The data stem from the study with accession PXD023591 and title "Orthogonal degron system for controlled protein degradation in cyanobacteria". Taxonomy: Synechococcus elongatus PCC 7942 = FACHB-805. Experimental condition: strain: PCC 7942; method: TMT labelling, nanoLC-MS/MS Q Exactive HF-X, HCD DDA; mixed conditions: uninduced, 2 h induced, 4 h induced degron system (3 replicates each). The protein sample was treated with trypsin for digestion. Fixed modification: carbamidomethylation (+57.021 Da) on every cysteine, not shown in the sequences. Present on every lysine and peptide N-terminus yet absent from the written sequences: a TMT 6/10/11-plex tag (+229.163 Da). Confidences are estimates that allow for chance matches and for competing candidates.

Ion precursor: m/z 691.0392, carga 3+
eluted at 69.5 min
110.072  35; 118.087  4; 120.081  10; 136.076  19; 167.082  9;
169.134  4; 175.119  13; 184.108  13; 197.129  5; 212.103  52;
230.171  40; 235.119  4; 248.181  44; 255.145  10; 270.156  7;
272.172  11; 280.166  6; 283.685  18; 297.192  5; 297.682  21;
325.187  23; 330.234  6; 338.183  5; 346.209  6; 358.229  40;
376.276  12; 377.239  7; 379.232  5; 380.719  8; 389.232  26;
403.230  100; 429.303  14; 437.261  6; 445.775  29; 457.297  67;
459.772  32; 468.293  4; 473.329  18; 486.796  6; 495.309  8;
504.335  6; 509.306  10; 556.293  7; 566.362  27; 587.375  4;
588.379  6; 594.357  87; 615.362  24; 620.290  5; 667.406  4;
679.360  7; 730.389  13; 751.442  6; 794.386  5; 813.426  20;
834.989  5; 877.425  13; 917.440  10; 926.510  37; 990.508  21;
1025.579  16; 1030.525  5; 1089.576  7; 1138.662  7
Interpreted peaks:
b5(2+): 403.230
b3: 594.357
b2: 457.297
int. PN: 212.103
intact tag: 230.171
b1: 358.229
immonium H: 110.072
b6(2+): 459.772
a3: 566.362
y5-CH4SO: 615.362
int. PNL: 325.187
b3(2+): 297.682
y8-CH4SO: 990.508
a2: 429.303
y1: 175.119
y7-CH4SO: 877.425
int. PN-CO: 184.108
y6-CH4SO: 730.389
y2: 272.172
b7(2+): 509.306
immonium F: 120.081
y2-NH3: 255.145
y5: 679.360
y9-CH4SO: 1089.576
a1: 330.234
b4(2+): 346.209
y6: 794.386
int. HP: 235.119
y4-CH4SO: 468.293
Match: QVHPNLVLM[Oxidation]DFLM[Oxidation]PR
Reliability: 99%
Monoisotopic mass: 2070.0957 Da; Precursor error: +0.0 ppm; Intensity explained: 65%; Bond coverage: 11 of 14; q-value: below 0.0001; Organism: Synechococcus elongatus; Residues the ladder does not order: L8-M9, F11-M13